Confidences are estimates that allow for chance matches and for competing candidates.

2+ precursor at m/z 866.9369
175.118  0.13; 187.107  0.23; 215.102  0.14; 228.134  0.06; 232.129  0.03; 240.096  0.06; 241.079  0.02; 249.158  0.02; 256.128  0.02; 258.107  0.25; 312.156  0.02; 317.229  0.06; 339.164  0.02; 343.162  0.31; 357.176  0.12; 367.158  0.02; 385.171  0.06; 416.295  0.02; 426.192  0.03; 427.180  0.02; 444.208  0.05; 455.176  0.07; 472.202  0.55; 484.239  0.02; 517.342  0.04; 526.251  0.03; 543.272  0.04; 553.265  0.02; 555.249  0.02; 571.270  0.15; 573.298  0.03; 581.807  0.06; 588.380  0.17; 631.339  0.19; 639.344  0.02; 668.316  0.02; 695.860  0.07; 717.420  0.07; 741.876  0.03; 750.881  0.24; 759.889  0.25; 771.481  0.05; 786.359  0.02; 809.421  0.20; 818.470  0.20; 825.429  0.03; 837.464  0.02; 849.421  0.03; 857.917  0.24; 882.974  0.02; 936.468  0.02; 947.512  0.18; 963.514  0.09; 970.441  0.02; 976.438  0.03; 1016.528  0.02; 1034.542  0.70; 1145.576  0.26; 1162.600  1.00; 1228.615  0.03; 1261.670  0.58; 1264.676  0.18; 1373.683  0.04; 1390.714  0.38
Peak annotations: y10 at 1162.60, y9 at 1034.54, y11 at 1261.67, b4 at 472.20, y12 at 1390.71, b3 at 343.16, y10-NH3 at 1145.58, QE internal at 258.11, y13++ at 759.89, y13-H2O++ at 750.88, a2 at 187.11, y14++ at 809.42, y7 at 818.47, y11++ at 631.34, y8 at 947.51, y5 at 588.38, b5 at 571.27, b2 at 215.10, y1 at 175.12, VQE internal at 357.18, y12++ at 695.86, y6 at 717.42, b4-NH3 at 455.18, QE-H2O internal at 240.10, y2 at 317.23, y10++ at 581.81, VQ internal at 228.13, a4 at 444.21, y12-NH3 at 1373.68, a5 at 543.27, y4 at 517.34, VQE-H2O internal at 339.16, y3 at 416.30, y9-H2O at 1016.53, b5-H2O at 553.27, b7 at 786.36
Shortlist:
1) DVQEVQSETEATVK[+14.0157]R (90%)
Modifications: methylation on K14; Mass error: -2.7 ppm; Backbone bonds with an ion: 14 of 14; Protein match: Alpha,alpha-trehalose-phosphate synthase [UDP-forming] 5 (TPS5, O23617); Taxon: Arabidopsis thaliana; Stretches of unproven order: none

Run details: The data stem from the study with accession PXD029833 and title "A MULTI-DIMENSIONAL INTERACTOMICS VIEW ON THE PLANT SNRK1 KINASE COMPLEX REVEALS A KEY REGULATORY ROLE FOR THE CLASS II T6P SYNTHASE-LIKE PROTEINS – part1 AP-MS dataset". The sample was taken from Arabidopsis thaliana. The digestion used trypsin.